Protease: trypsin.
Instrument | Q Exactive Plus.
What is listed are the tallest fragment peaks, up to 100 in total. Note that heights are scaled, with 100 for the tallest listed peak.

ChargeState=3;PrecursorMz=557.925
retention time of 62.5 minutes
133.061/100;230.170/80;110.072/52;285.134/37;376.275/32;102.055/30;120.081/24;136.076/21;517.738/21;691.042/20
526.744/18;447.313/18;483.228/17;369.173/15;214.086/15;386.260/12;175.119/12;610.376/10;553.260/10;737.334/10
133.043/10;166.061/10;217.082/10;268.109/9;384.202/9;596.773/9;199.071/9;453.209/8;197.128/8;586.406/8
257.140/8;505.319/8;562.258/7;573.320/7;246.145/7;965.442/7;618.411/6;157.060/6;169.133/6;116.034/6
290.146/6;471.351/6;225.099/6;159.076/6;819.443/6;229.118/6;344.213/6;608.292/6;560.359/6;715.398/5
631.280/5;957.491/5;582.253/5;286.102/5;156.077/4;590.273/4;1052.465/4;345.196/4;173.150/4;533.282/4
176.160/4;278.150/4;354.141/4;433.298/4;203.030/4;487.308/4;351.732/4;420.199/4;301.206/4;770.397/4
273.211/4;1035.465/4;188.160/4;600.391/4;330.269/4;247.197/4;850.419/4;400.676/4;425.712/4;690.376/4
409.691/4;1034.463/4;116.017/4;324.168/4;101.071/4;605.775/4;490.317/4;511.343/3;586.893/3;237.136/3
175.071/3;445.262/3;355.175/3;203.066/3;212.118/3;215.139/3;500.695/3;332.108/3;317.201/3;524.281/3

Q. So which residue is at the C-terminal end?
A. Asparagine (N)

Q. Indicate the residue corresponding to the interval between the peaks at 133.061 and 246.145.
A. Gap 113.084: leucine or isoleucine (L/I), residue mass 113.084.

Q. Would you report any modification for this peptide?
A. None.

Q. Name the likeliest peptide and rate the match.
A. {"FHVSHELDSASSEIN": "near certain"}

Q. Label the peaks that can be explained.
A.
133.061,y1
246.145,y2
285.134,b2
384.202,b3
608.292,b5
737.334,b6
369.173,b6^2+
850.419,b7
425.712,b7^2+
965.442,b8
483.228,b8^2+
1052.465,b9
526.744,b9^2+
562.258,b10^2+
605.775,b11^2+
116.034,y1-17
229.118,y2-17
590.273,b5-18
1034.463,b9-18
517.738,b9-18^2+
553.260,b10-18^2+
596.773,b11-18^2+
257.140,a2
157.060,internal SS-18
159.076,internal SA
175.071,internal SS
199.071,internal SE-18
203.066,internal DS
217.082,internal SE
225.099,internal SH
237.136,internal HV
324.168,internal HVS
354.141,internal SHE
453.209,internal VSHE
102.055,imm. E
110.072,imm. H
120.081,imm. F
1035.465,b9-18 isotope